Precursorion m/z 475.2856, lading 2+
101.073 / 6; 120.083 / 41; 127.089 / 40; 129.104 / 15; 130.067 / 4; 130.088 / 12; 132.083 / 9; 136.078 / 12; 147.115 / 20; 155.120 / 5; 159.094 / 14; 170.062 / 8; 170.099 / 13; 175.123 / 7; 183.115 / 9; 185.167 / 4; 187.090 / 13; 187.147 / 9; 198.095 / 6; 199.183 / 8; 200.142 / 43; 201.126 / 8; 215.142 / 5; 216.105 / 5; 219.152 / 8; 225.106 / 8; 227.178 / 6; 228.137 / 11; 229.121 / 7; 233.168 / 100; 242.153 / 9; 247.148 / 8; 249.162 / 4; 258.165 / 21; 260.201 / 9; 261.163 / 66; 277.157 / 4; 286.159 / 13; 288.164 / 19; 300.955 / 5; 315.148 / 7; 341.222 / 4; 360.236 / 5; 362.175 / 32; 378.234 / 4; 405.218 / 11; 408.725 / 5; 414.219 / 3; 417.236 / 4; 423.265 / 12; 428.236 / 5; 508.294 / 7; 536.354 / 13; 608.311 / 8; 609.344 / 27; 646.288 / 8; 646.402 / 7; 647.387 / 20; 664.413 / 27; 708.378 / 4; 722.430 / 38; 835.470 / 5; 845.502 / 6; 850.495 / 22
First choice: VWQLYLK (secure)
Elemental formula: C48H72N10O10
Theoretical neutral mass: 948.5433 Da
Bonds covered: 6 of 6
Source protein: Adenine DNA glycosylase (mutY, A0A2X0S7G7)
Species: Brochothrix thermosphacta
Matched peaks: 147.115 (y1), 260.201 (y2), 423.265 (y3), 536.354 (y4), 664.413 (y5), 850.495 (y6), 286.159 (b2), 414.219 (b3), 129.104 (y1-H2O), 130.088 (y1-NH3), 647.387 (y5-NH3), 417.236 (y6-NH3 2+), 258.165 (a2), 405.218 (internal QLY), 428.236 (internal WQL), 101.073 (immonium Q), 136.078 (immonium Y), 159.094 (immonium W)

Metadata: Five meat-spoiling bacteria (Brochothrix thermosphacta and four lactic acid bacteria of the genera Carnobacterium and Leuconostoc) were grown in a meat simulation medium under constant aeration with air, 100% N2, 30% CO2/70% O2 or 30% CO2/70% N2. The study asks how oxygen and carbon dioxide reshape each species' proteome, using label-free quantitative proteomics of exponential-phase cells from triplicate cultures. The sample: material: bacterial cells; medium: meat simulation medium; time: exponential growth phase. Enzyme used for proteolysis: trypsin. Peptides were fragmented with HCD and the spectra were recorded on Q Exactive HF-X.